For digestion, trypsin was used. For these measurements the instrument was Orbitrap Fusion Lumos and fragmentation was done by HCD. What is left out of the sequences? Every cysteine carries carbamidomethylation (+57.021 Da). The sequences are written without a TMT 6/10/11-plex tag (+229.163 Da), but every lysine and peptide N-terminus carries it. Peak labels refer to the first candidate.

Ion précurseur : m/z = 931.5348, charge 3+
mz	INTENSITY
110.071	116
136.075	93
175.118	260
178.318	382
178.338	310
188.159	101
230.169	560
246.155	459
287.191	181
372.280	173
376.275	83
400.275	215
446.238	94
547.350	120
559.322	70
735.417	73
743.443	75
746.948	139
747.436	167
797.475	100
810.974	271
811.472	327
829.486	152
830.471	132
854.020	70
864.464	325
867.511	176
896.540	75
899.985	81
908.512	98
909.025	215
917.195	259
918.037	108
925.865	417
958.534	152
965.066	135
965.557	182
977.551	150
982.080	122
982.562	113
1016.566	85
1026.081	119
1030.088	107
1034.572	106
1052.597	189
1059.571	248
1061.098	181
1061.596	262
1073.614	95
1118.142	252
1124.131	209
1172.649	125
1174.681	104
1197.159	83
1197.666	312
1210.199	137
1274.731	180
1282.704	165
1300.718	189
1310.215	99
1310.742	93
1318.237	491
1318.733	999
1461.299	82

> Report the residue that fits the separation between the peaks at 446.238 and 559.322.
Peak-to-peak difference 113.084; matches leucine or isoleucine (L/I), residue mass 113.084.

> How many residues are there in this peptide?
Length: 22 residues.

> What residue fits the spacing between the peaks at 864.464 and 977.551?
It works out to 113.087, which fits leucine or isoleucine (L/I) (residue mass 113.084).

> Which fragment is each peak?
175.118 y1, 230.169 tag ion, 246.155 y2, 287.191 b1, 372.280 a2, 400.275 b2, 446.238 y4, 547.350 b3, 559.322 y5, 735.417 b5, 743.443 y7, 746.948 b10++, 810.974 b11++, 811.472 b11++ isotope, 829.486 y13++, 830.471 y8, 864.464 b6, 867.511 b12++, 908.512 y15++, 909.025 b13-H2O++, 918.037 b13++, 925.865 parent-NH3+++, 958.534 y9, 965.066 y16++, 977.551 b7, 982.080 b14++, 1016.566 b8-H2O, 1034.572 b8, 1052.597 b16-NH3++, 1059.571 y10, 1061.098 b16++, 1061.596 b16++ isotope, 1172.649 y11, 1197.159 y20++, 1282.704 y12-H2O, 1300.718 y12

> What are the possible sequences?
GIFTSEIGTKQITQSALLAEAR
ID confidence: secure
Other contenders: none in contention

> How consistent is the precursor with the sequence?
-0.8 ppm, based on a calculated m/z of 931.5356.

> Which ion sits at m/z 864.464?
The peak at m/z 864.464 comes from b6, that is, the first 6 residues (GIFTSE), charge 1+.